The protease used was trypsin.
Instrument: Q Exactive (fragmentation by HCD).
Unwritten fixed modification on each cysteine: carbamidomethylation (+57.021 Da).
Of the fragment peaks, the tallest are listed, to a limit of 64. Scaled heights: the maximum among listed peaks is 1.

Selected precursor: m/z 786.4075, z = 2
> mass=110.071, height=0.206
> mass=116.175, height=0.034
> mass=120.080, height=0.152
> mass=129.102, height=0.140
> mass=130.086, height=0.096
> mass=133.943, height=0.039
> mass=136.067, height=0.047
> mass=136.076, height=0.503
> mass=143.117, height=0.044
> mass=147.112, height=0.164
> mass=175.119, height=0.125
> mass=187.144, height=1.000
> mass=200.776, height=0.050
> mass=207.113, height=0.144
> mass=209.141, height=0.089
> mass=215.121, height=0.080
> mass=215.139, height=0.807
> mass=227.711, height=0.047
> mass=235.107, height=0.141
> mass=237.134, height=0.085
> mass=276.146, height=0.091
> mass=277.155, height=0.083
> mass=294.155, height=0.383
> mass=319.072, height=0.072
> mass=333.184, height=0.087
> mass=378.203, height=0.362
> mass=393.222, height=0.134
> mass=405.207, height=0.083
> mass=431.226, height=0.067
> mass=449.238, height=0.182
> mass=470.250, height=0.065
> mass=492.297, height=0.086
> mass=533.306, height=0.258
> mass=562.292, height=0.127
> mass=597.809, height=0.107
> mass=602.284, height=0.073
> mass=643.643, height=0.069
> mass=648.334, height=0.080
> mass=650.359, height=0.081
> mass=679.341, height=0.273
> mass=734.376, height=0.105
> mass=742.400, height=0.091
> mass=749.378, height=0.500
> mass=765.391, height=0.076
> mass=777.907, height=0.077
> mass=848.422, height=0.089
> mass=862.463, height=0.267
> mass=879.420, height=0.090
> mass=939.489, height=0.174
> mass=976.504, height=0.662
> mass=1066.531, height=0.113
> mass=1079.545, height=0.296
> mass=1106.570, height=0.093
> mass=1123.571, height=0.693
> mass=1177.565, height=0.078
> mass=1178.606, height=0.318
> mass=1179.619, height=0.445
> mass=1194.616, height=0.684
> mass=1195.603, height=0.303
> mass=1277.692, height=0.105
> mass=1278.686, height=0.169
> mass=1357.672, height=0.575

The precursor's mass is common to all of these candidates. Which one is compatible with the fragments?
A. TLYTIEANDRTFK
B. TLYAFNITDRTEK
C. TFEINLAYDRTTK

B: TLYAFNITDRTEK.

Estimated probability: 0.99
Peak labels:
| m/z | ion |
|---|---|
| 147.112 | y1 |
| 533.306 | y4 |
| 648.334 | y5 |
| 749.378 | y6 |
| 862.463 | y7 |
| 976.504 | y8 |
| 1123.571 | y9 |
| 562.292 | y9++ |
| 1194.616 | y10 |
| 597.809 | y10++ |
| 1357.672 | y11 |
| 679.341 | y11++ |
| 215.139 | b2 |
| 378.203 | b3 |
| 449.238 | b4 |
| 1195.603 | b10 |
| 129.102 | y1-H2O |
| 130.086 | y1-NH3 |
| 431.226 | b4-H2O |
| 187.144 | a2 |
| 207.113 | int YA-CO |
| 235.107 | int YA |
| 277.155 | int LY |
| 120.080 | F immonium |
| 136.076 | Y immonium |